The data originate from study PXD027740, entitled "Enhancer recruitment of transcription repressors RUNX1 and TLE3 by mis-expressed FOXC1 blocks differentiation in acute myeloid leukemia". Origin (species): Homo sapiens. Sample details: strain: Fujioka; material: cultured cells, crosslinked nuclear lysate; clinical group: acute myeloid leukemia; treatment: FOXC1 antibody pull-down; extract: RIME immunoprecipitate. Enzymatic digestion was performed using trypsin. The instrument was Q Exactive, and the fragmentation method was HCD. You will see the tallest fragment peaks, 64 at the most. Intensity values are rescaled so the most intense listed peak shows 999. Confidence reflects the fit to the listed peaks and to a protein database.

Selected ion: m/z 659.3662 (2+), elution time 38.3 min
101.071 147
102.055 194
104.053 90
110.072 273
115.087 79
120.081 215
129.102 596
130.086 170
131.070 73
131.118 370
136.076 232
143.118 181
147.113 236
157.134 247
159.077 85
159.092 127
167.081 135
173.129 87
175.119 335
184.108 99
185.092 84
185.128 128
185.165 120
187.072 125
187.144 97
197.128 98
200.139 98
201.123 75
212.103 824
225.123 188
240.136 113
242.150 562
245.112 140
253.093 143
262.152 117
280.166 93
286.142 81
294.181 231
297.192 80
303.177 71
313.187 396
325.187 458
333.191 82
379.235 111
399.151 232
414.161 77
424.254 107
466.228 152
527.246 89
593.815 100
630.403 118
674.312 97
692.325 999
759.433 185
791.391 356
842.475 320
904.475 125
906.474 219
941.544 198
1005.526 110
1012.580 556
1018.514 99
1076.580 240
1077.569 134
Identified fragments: 175.119 [y1 +R] | 303.177 [y2 +Q] | 630.403 [y5 +TLL] | 759.433 [y6 +E] | 906.474 [y7 +M[Oxidation]] | 1005.526 [y8 +V] | 1076.580 [y9 +A] | 242.150 [b2 +LQ] | 313.187 [b3 +A] | 842.475 [y7-CH4SO] | 941.544 [y8-CH4SO] | 1012.580 [y9-CH4SO] | 593.815 [y10-H2O++] | 225.123 [b2-NH3] | 101.071 [Q immonium] | 102.055 [E immonium] | 104.053 [M immonium]
Peptide matches:
1. LQAVM[Oxidation]ETLLQR: 0.99
Molecular formula: C56H100N16O18S
Calculated monoisotopic mass: 1316.7122 Da
Explained intensity: 31%
Species: Homo sapiens
Residues the ladder does not order: L1-Q2, T7-L9